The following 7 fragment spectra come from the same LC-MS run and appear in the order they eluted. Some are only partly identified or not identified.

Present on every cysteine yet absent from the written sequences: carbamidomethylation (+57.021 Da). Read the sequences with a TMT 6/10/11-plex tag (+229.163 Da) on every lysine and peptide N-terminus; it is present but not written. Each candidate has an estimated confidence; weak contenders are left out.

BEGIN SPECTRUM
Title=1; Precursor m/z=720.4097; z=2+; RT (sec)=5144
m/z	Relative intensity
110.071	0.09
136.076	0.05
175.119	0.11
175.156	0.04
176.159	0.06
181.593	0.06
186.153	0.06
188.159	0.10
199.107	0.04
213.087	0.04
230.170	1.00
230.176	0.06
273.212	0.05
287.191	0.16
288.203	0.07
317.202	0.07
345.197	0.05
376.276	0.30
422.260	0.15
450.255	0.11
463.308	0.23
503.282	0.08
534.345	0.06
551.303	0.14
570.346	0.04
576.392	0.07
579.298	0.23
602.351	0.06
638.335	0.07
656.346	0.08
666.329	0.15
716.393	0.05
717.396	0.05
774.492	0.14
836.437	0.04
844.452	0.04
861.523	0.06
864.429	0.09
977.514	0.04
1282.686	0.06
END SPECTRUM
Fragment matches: 376.28 [y1 +K] | 463.31 [y2 +S] | 576.39 [y3 +L] | 774.49 [y5 +PT] | 861.52 [y6 +S] | 287.19 [b1 +G] | 450.26 [b2 +Y] | 579.30 [b3 +E] | 666.33 [b4 +S] | 864.43 [b6 +PT] | 977.51 [b7 +L] | 422.26 [a2] | 551.30 [a3] | 638.34 [a4] | 836.44 [a6] | 199.11 [internal PT] | 136.08 [imm Y] | 230.17 [whole tag]
Top hit: GYESPTLSK
Certainty: 0.99
Molecular formula: C59[13C]8H108N12[15N]2O20
Share of listed intensity explained: 69%
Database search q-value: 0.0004
Looks chimeric with: SWVNQM[+15.9949]ESQTGEASK (3+), giving 503.28 [b2] | 534.35 [y3] | 602.35 [b3] | 716.39 [b4] | 844.45 [b5]

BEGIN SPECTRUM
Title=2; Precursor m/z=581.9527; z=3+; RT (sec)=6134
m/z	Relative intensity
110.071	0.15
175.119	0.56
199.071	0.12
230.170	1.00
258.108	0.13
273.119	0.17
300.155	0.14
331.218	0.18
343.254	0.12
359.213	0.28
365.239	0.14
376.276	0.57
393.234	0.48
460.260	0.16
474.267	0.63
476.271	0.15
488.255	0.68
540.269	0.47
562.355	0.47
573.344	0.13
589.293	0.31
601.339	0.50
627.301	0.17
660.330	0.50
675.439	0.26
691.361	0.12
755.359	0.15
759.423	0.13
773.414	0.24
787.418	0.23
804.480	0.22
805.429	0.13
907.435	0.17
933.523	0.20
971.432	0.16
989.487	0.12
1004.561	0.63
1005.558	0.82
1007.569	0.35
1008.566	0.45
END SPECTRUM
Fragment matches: 175.12 [y1 +R] | 474.27 [y4 +AID] | 589.29 [y5 +D] | 660.33 [y6 +A] | 773.41 [y7 +I] | 989.49 [y9 +SE] | 393.23 [b1 +Y] | 540.27 [b2 +M[+15.9949]] | 627.30 [b3 +S] | 755.36 [b4 +Q] | 971.43 [b6 +SE] | 273.12 [y2-NH3] | 476.27 [b2-CH4SO] | 691.36 [b4-CH4SO] | 907.44 [b6-CH4SO] | 365.24 [a1] | 258.11 [internal ADA] | 300.16 [internal IAD] | 230.17 [whole tag]
Top hit: YM[+15.9949]SQSEIADAIDR
Certainty: 0.99
Molecular formula: C70[13C]4H119N18[15N]O27S
Share of listed intensity explained: 46%
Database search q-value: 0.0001

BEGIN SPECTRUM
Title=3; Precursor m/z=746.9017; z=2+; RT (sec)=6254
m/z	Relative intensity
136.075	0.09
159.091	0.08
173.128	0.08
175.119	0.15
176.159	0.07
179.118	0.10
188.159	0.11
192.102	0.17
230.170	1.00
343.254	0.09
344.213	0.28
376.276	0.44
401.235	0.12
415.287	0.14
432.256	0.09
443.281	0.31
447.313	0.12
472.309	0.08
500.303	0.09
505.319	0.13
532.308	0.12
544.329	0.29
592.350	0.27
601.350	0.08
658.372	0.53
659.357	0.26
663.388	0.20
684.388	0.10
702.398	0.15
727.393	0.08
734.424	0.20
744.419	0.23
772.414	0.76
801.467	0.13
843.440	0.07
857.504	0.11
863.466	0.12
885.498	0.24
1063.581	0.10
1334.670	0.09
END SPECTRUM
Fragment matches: 175.12 [y1 +R] | 432.26 [y4 +TVG] | 401.24 [b2 +GN] | 500.30 [b3 +V] | 601.35 [b4 +T] | 702.40 [b5 +T] | 801.47 [b6 +V] | 684.39 [b5-H2O] | 472.31 [a3] | 230.17 [whole tag]
Top hit: GNVTTVMETVGR
Certainty: 0.90
Molecular formula: C59[13C]4H110N17[15N]O21S
Share of listed intensity explained: 25%
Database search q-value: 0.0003

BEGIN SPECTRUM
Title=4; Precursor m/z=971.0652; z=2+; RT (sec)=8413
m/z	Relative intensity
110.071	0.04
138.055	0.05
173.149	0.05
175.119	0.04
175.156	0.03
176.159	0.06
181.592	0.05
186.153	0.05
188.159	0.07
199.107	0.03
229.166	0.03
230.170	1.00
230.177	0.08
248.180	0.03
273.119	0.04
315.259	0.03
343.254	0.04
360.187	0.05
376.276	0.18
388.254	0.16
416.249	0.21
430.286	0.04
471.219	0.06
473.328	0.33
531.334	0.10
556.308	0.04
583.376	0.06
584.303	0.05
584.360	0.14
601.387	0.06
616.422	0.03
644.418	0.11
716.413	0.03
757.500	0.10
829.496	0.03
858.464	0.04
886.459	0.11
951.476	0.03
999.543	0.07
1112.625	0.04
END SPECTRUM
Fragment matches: 376.28 [y1 +K] | 473.33 [y2 +P] | 601.39 [y3 +Q] | 716.41 [y4 +D] | 829.50 [y5 +L] | 416.25 [b1 +W] | 886.46 [b6] | 999.54 [b7 +L] | 1112.63 [b8 +L] | 583.38 [y3-H2O] | 584.36 [y3-NH3] | 388.25 [a1] | 858.46 [a6] | 273.12 [internal SGQ] | 471.22 [internal PTSGQ] | 584.30 [internal PTSGQL] | 230.17 [whole tag]
Top hit: WPTSGQLLLDQPK
Certainty: 0.99
Molecular formula: C84[13C]8H147N19[15N]2O24
Share of listed intensity explained: 69%
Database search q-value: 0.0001

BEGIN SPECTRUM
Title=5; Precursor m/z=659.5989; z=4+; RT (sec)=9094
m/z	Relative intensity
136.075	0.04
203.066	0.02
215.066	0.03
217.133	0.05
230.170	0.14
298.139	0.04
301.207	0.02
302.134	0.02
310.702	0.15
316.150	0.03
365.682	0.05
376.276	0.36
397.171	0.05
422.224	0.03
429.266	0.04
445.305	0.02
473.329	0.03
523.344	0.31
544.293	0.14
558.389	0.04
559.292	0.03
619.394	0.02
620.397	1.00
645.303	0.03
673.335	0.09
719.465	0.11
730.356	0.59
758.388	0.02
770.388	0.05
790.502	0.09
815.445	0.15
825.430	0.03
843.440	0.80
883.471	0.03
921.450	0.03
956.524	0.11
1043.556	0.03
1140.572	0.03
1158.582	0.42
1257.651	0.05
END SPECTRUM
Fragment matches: 376.28 [y1 +K] | 559.29 [b3 +EEA] | 770.39 [b5 +PN] | 883.47 [b6 +L] | 136.08 [imm Y] | 230.17 [whole tag]
Top hit: EEAPNLVYMVTGNPASDEIK
Certainty: 0.60
Looks chimeric with: AQDEGLLSDVVPFK (3+), giving 429.27 [b2] | 523.34 [y2] | 544.29 [b3] | 620.40 [y3] | 673.34 [b4] | 719.47 [y4] | 730.36 [b5] | 843.44 [b6] | 956.52 [b7] | 1043.56 [b8] | 1158.58 [b9] | 1257.65 [b10]

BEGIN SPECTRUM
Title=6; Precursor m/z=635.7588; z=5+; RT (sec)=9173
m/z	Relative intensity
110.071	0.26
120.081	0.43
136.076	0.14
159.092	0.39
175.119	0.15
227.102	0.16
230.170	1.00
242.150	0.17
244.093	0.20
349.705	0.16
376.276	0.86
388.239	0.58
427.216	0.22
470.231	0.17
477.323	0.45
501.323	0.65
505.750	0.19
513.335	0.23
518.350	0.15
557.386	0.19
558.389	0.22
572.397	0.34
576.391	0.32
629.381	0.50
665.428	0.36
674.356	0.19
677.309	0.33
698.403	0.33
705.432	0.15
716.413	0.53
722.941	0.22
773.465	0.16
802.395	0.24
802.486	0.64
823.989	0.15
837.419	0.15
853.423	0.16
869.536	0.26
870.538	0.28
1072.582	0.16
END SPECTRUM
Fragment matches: 376.28 [y1 +K] | 477.32 [y2 +T] | 576.39 [y3 +V] | 705.43 [y4 +E] | 802.49 [y5 +P] | 665.43 [y8^2 +GKL] | 722.94 [y9^2 +D] | 773.47 [y10^2 +T] | 823.99 [y11^2 +T] | 388.24 [b2 +SA] | 501.32 [b3 +L] | 629.38 [b4 +Q] | 716.41 [b5 +S] | 1072.58 [b8 +INE] | 698.40 [b5-H2O] | 227.10 [internal PE] | 242.15 [internal LQ] | 244.09 [internal NE] | 427.22 [internal PEVT] | 159.09 [imm W] | 230.17 [whole tag]
Top hit: SALQSINEWAAQTTDGKLPEVTK
Certainty: 0.99
Molecular formula: C132[13C]12H235N32[15N]3O44
Share of listed intensity explained: 66%
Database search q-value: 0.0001

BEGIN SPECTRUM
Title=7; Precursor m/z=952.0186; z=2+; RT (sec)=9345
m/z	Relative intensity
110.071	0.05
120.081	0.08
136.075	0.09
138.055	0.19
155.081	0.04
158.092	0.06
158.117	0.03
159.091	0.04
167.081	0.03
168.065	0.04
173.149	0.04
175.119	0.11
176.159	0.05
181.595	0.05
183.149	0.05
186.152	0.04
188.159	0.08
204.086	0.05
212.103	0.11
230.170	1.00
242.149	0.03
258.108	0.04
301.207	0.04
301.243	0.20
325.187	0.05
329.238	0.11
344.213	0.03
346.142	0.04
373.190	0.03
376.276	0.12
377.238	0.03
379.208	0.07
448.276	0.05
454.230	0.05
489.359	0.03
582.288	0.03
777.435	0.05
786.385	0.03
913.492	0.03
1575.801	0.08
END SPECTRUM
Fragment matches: 175.12 [y1 +R] | 379.21 [y3 +FG] | 329.24 [b1 +V] | 158.09 [y1-NH3] | 301.24 [a1] | 120.08 [imm F] | 230.17 [whole tag]
Top hit: VPNLEQLMQLEFGR
Certainty: 0.60

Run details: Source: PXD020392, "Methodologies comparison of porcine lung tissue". The biological source of the sample is Sus scrofa domesticus. Peptides were generated by digestion with trypsin. Mass spectrometer Orbitrap Fusion Lumos, fragmentation HCD.